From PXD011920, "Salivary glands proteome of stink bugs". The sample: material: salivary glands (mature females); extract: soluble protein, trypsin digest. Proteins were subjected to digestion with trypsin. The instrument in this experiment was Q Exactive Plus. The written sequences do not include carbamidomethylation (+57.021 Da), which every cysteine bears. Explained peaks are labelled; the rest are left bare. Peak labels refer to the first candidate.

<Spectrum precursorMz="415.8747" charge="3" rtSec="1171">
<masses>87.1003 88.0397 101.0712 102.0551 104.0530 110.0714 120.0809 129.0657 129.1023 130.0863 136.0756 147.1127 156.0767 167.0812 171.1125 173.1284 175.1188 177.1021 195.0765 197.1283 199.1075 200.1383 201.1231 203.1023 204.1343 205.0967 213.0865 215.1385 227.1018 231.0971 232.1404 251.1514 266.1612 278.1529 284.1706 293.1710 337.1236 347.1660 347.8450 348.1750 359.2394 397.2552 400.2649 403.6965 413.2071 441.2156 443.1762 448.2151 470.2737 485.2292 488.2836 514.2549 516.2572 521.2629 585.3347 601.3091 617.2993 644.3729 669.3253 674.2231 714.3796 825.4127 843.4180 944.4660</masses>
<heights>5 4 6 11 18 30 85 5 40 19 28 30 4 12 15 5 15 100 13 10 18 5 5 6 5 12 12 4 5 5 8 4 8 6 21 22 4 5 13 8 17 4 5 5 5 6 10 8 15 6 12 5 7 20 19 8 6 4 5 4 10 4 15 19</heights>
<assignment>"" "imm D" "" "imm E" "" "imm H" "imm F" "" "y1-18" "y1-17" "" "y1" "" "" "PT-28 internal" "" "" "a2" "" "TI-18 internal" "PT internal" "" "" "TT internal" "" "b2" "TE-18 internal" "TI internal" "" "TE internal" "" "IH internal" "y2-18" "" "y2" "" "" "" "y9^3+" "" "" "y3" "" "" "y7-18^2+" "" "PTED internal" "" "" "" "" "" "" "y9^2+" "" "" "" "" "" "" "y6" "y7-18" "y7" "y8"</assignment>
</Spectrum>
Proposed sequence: GFPTEDTTIHK
Confidence in the match: near certain, 99%
Elemental formula: C55H84N14O19
Theoretical neutral mass: 1244.6037 Da
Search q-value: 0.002
Observed mass: 1244.602 Da
Residues whose order the peaks leave open: G1-F2, D6-T8